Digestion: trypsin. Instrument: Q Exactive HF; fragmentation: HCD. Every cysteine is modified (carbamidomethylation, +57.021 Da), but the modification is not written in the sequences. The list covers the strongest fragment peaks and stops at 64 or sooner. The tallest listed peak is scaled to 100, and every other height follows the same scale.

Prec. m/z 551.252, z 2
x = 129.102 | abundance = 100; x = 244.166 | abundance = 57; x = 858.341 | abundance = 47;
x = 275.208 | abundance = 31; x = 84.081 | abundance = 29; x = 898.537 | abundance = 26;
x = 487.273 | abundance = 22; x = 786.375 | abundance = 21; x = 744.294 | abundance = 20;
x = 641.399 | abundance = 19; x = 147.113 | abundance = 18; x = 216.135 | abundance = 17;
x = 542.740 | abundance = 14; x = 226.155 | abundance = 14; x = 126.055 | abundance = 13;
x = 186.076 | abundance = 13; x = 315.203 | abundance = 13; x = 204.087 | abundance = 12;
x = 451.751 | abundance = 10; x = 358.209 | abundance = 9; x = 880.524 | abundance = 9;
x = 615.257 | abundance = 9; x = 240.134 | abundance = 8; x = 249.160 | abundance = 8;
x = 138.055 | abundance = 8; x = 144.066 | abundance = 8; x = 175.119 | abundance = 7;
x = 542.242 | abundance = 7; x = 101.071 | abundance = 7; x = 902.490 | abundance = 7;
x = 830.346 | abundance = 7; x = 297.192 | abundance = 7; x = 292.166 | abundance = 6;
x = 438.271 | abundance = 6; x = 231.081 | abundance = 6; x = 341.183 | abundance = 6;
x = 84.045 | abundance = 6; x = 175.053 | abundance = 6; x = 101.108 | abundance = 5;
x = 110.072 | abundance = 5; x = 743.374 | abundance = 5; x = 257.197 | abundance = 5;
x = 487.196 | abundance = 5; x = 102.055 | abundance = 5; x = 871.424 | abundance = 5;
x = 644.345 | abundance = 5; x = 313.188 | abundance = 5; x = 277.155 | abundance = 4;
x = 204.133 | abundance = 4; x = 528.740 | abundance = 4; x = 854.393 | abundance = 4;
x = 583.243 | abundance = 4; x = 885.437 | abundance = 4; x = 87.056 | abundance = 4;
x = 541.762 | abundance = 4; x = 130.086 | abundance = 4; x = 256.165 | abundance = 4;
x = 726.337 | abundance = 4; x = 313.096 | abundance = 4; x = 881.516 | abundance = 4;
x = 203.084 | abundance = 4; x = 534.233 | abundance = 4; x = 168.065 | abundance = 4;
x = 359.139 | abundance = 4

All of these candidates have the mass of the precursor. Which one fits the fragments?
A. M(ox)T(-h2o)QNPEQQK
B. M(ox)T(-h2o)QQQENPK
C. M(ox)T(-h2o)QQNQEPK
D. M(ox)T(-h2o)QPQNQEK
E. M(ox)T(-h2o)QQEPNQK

Choice B, M(ox)T(-h2o)QQQENPK.

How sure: fairly high
What each peak is: 84.045 imm. E-18 | 84.081 imm. K-17 | 87.056 imm. N | 101.071 imm. Q | 101.108 imm. K | 102.055 imm. E | 129.102 y1-18 | 130.086 y1-17 | 147.113 y1 | 203.084 a2 | 226.155 y2-18 | 231.081 b2 | 244.166 y2 | 341.183 y3-17 | 358.209 y3 | 359.139 b3 | 487.196 b4 | 542.242 precursor-18^2+ | 542.740 precursor-17^2+ | 615.257 b5 | 726.337 y6-17 | 743.374 y6 | 744.294 b6 | 830.346 a7 | 854.393 y7-17 | 858.341 b7 | 871.424 y7